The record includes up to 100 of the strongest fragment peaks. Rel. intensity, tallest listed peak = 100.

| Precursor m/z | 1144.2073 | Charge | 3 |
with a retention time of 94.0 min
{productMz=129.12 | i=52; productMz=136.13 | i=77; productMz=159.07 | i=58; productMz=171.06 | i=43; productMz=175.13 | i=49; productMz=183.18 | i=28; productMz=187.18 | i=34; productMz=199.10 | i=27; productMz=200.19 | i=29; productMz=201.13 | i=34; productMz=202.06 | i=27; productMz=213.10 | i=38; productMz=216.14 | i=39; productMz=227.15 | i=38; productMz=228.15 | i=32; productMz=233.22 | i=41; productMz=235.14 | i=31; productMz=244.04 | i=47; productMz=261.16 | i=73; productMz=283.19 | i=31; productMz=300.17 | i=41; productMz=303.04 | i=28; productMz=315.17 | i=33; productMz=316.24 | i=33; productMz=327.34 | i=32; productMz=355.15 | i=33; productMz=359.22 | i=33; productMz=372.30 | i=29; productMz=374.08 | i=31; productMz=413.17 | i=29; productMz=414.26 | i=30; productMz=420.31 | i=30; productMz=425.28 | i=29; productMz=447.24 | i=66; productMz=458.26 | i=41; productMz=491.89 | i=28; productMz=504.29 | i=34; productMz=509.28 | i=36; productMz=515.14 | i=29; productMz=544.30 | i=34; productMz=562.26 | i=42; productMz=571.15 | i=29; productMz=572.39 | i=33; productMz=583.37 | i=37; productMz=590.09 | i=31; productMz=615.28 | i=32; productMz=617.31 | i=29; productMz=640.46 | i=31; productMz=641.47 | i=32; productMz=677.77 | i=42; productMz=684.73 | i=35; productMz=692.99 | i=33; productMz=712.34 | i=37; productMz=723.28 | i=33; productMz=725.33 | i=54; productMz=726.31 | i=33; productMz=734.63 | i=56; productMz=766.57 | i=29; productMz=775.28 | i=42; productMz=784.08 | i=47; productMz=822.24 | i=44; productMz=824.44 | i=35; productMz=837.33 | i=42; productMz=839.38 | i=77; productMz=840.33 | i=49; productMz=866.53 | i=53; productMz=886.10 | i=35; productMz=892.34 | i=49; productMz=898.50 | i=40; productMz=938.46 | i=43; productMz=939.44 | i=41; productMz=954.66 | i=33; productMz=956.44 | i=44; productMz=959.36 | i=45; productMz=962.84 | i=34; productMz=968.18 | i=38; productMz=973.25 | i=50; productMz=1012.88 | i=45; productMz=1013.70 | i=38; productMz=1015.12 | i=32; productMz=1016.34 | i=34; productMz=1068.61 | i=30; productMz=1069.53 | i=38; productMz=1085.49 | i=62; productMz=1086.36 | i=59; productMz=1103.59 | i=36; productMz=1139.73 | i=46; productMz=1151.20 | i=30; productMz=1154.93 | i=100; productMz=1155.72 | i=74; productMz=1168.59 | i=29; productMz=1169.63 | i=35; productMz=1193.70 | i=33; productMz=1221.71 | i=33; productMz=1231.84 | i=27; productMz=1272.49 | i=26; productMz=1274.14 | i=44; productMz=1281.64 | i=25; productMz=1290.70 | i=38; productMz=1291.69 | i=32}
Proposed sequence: VPHLTYVGDADIGEYSNIGASSVFVNYDGENK
Probability: 90%
Lower-ranked matches: none
Modified residues: none
Monoisotopic mass: 3429.6001 Da
Share of listed intensity explained: 21%
Protein match: Bifunctional protein GlmU (glmU, A0R3C7)
Precursor neutral mass: 3429.600 Da
Residues whose order the peaks leave open: V1-D9, A10-D11, G13-I18, G19-V23, D28-E30, N31-K32
Peaks accounted for: 261.16 is y2, 562.26 is y5, 725.33 is y6, 839.38 is y7, 938.46 is y8, 1085.49 is y9, 491.89 is b9(2+), 1168.59 is b11, 1281.64 is b12, 641.47 is b12(2+), 973.25 is b18(2+), 129.12 is y1-18, 425.28 is b8-18(2+), 447.24 is y4 or b4, 136.13 is imm. Y, 726.31 is y6 13C, 840.33 is y7 13C

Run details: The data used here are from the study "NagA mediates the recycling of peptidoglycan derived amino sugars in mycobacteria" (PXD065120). The sample is from Mycolicibacterium smegmatis. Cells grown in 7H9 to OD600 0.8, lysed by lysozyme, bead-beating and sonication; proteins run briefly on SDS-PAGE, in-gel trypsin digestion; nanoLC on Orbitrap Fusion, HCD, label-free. The sample: material: whole cells; medium: Middlebrook 7H9; time: mid-exponential phase (OD600 0.8); genotype: wild type. The protein sample was treated with trypsin for digestion. Acquisition instrument: Orbitrap Fusion. Fragment masses are of low resolution, good to about 0.5 m/z.